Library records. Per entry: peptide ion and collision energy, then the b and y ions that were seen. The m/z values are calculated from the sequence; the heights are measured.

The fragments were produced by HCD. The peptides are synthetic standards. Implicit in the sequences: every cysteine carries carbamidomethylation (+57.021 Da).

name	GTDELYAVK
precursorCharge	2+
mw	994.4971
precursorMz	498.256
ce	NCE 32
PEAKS
147.113   46 = y1; 159.076   50 = b2; 246.181   34 = y2; 274.103   8 = b3
317.218   45 = y3; 403.146   5 = b4; 469.745   2 = y8^2+; 480.282   67 = y4
516.230   2 = b5; 593.366   53 = y5; 722.408   40 = y6; 837.435   100 = y7
END

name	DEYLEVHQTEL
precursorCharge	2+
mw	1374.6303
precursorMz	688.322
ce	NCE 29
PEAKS
132.102   15 = y1; 245.077   100 = b2; 261.145   4 = y2; 362.192   2 = y3
408.140   54 = b3; 490.251   4 = y4; 521.224   10 = b4; 558.254   3 = b9^2+
566.288   2 = y9^2+; 627.310   28 = y5; 650.267   7 = b5; 726.378   18 = y6
749.335   3 = b6; 855.421   35 = y7; 886.394   4 = b7; 968.505   31 = y8
1014.453   6 = b8; 1115.500   11 = b9; 1131.568   18 = y9; 1244.543   7 = b10
END

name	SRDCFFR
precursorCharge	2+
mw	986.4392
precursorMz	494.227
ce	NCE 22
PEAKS
175.119   92 = y1; 244.140   33 = b2; 322.187   7 = y2; 359.167   91 = b3
469.256   10 = y3; 519.198   7 = b4; 629.286   92 = y4; 666.266   48 = b5
744.313   94 = y5; 813.335   100 = b6
END

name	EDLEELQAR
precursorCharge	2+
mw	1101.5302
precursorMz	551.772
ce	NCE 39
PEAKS
175.119   41 = y1; 245.077   47 = b2; 246.156   28 = y2; 358.161   6 = b3
374.215   39 = y3; 487.203   3 = b4; 487.299   80 = y4; 616.341   100 = y5
745.384   87 = y6; 858.468   29 = y7; 973.495   9 = y8
END

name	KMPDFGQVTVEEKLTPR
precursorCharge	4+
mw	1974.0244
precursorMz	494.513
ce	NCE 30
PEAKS
175.119   3 = y1; 260.143   13 = b2; 272.172   12 = y2; 307.703   3 = y5^2+
338.660   8 = b6^2+; 358.205   1 = y9^3+; 372.224   7 = y6^2+; 373.219   19 = y3
402.689   2 = b7^2+; 436.745   15 = y7^2+; 472.222   44 = b4; 486.280   43 = y8^2+
536.803   100 = y9^2+; 572.637   4 = y15^3+; 586.338   73 = y10^2+; 614.398   16 = y5
619.291   10 = b5; 650.367   9 = y11^2+; 676.312   11 = b6; 678.878   10 = y12^2+
743.441   18 = y6; 804.371   26 = b7; 872.484   33 = y7; 903.439   1 = b8
971.552   10 = y8; 1072.600   8 = y9
END

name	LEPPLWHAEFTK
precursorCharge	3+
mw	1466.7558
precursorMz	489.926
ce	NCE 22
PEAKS
243.134   21 = b2; 564.795   6 = y9^2+; 613.322   100 = y10^2+
END

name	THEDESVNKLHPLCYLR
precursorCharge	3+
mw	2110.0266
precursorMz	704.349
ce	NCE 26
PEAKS
175.119   5 = y1; 239.114   64 = b2; 368.156   17 = b3; 411.221   10 = y6^2+
451.266   1 = y3; 479.750   12 = y7^2+; 483.183   5 = b4; 577.278   6 = b10^2+
600.340   2 = y9^2+; 611.297   2 = y4; 612.226   6 = b5; 645.807   52 = b11^2+
657.361   5 = y10^2+; 706.895   2 = y11^2+; 724.381   4 = y5; 750.411   12 = y12^2+
798.326   2 = b7; 814.932   12 = y13^2+; 821.434   67 = y6; 872.446   33 = y14^2+
912.369   5 = b8; 936.967   100 = y15^2+; 958.493   21 = y7; 968.965   2 = b16^2+
1040.464   2 = b9; 1071.577   8 = y8; 1153.548   4 = b10; 1290.607   2 = b11
END

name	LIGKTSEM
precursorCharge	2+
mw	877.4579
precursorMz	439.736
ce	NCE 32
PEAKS
150.058   22 = y1; 227.175   12 = b2; 279.101   7 = y2; 366.133   3 = y3
513.340   2 = b5; 595.276   8 = y5; 652.297   100 = y6; 729.414   3 = b7
765.381   23 = y7
END